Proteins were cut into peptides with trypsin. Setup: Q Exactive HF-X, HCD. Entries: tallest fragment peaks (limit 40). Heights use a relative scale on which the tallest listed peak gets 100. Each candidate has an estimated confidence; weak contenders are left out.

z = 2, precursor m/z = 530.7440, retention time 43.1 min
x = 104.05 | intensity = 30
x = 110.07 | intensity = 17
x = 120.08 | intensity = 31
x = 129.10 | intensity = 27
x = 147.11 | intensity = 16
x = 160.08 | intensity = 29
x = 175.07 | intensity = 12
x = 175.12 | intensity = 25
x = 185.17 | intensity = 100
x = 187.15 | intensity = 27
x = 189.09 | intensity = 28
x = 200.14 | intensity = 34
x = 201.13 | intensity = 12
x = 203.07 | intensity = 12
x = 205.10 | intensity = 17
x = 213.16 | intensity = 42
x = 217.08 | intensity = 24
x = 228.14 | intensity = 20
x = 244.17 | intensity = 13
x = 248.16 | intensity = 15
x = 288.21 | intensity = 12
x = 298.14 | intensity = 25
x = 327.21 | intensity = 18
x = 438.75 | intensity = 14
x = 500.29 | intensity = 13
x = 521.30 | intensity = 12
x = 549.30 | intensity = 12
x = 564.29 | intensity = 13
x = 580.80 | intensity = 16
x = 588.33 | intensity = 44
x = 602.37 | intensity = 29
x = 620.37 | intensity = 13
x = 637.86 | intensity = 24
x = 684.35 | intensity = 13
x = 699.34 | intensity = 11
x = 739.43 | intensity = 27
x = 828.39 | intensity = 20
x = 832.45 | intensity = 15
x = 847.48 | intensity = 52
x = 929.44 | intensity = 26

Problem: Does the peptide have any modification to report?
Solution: The answer is no.

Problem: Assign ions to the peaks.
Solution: M immonium (104.05), F immonium (120.08), y1-H2O (129.10), y1 (147.11), a2 (205.10), y5 (699.34), y6 (828.39), y7 (929.44)

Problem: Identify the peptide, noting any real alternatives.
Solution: MTEEFFEK (0.99)

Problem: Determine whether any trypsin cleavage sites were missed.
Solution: The peptide contains none.

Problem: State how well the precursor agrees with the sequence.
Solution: m/z (calc) = 530.7364; error = +14.3 ppm.